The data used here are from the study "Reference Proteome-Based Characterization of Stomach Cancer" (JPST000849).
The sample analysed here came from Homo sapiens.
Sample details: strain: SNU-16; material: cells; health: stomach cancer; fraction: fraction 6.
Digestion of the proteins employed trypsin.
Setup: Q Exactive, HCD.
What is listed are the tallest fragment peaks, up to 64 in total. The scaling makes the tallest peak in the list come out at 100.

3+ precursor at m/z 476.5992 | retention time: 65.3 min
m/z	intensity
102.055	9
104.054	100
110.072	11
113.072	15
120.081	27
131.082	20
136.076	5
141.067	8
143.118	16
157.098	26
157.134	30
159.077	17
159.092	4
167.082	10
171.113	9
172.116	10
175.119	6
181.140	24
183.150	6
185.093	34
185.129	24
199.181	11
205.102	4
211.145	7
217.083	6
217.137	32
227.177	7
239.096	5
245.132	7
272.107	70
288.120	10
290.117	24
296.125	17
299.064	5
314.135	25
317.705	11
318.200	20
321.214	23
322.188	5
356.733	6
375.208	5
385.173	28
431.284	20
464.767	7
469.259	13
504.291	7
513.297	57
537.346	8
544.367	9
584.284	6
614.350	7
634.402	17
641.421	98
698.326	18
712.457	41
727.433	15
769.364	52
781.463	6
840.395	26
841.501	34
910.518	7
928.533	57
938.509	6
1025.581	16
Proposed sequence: GTMIPSEAPLLHR(+6) - 99%
Mods: a heavy SILAC label on R13 | Elemental formula: C56[13C]6H104N18O18S | Theoretical neutral mass: 1426.7698 Da | Mass error: +4.2 ppm | Share of listed intensity explained: 77% | Source protein: Large ribosomal subunit protein uL24m (MRPL24, Q96A35) | Measured neutral mass: 1426.776 Da
Fragment ions:
  102.055 immonium E
  104.054 immonium M
  110.072 immonium H
  131.082 a2
  141.067 b2-H2O
  157.098 PS-CO internal
  159.077 b2
  167.082 PS-H2O internal
  181.140 y1
  183.150 IP-CO internal
  185.093 PS internal
  199.181 LL-CO internal
  211.145 IP internal
  217.083 SE internal
  217.137 MI-CO internal
  227.177 LL internal
  245.132 MI internal
  272.107 b3-H2O
  288.120 SEA internal
  290.117 b3
  296.125 PSE-H2O internal
  314.135 PSE internal
  318.200 y2
  321.214 y5++
  356.733 y6++
  385.173 PSEA internal
  431.284 y3
  464.767 y8++
  504.291 y9-H2O++
  513.297 y9++
  544.367 y4
  641.421 y5
  698.326 b7-H2O
  712.457 y6
  769.364 b8-H2O
  841.501 y7
  910.518 y8-H2O
  928.533 y8
  1025.581 y9